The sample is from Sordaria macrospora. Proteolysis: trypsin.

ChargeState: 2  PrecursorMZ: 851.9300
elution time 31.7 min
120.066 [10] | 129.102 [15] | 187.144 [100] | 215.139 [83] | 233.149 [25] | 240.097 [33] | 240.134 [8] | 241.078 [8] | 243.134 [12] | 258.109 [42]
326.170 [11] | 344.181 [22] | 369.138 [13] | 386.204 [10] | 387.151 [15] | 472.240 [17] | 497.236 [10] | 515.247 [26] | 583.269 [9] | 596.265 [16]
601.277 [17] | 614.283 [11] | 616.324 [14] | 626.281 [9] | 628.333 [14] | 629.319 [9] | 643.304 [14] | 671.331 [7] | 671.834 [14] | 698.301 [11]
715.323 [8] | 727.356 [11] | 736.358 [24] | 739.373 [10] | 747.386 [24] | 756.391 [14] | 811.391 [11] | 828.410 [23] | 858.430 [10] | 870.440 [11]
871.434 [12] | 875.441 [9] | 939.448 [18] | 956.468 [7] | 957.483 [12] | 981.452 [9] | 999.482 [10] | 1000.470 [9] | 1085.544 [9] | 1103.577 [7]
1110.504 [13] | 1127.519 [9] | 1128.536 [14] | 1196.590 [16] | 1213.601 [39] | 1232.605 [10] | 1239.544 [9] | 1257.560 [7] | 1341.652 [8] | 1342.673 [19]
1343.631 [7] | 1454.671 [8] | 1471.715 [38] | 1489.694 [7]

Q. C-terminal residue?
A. T (threonine).

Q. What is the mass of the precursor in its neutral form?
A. 1701.845 Da; that is (m/z − 1.00728) times 2.

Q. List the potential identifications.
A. TLEQENLQKEQEIT
Estimated confidence: 99%

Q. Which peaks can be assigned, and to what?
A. a2 at 187.144; b2 at 215.139; EQ internal at 258.109; b10 at 1213.601; EQ-H2O internal at 240.097; KEQE internal at 515.247; y2 at 233.149; y6 at 747.386; b7 at 828.410; b3 at 344.181; b8-NH3 at 939.448; b5 at 601.277; b4 at 472.240; b10-NH3 at 1196.590; EQE internal at 387.151; y11-NH3^2 at 671.834; EQE-H2O internal at 369.138; LE internal at 243.134; b6-NH3 at 698.301; b7-NH3 at 811.391; b3-H2O at 326.170; QKE internal at 386.204; y1 at 120.066; y7 at 875.441; b5-H2O at 583.269; y9-NH3 at 1085.544; b6 at 715.323; b11 at 1341.652; b11^2 at 671.331; b8 at 956.468

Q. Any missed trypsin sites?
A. Cleavage was missed after K9, for a total of 1.

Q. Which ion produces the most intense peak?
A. m/z 187.144, ion a2, the first 2 residues (TL), charge 1+, minus CO.

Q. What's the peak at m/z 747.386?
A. m/z 747.386 corresponds to y6, i.e. the last 6 residues (KEQEIT), charge 1+.

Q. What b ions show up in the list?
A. b2, b3, b4, b5, b6, b7, b8, b10 and b11.